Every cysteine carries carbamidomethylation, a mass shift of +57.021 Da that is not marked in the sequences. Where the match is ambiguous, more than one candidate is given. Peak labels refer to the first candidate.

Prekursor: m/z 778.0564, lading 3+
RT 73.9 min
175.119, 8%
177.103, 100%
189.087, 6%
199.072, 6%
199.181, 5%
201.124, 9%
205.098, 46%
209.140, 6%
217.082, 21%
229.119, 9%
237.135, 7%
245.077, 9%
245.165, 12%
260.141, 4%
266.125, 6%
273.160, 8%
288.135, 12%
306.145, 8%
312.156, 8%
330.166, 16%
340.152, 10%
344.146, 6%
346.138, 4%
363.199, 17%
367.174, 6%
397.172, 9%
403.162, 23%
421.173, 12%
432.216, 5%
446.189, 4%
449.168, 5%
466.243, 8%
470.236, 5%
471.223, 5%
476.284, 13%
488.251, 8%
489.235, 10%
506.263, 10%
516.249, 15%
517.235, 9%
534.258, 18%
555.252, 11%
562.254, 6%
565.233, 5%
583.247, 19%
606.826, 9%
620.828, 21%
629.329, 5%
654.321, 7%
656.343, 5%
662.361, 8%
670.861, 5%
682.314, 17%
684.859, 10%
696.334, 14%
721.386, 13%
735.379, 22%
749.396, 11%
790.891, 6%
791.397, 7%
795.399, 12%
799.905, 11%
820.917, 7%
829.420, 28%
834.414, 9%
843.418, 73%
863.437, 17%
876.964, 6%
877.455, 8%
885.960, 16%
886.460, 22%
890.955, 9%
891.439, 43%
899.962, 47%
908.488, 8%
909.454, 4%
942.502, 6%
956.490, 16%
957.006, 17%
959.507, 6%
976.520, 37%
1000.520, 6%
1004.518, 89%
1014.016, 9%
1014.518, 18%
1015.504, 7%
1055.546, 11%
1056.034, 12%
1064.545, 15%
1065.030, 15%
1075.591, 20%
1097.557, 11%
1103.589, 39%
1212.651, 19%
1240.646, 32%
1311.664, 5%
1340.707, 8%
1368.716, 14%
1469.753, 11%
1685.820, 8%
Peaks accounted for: none
Peptide matches: unidentified

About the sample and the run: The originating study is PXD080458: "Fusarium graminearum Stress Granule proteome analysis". Organism(s): Fusarium graminearum. Recorded for this sample: extract: stress granule-enriched fraction. Digestion: trypsin. Spectrometer: Q Exactive.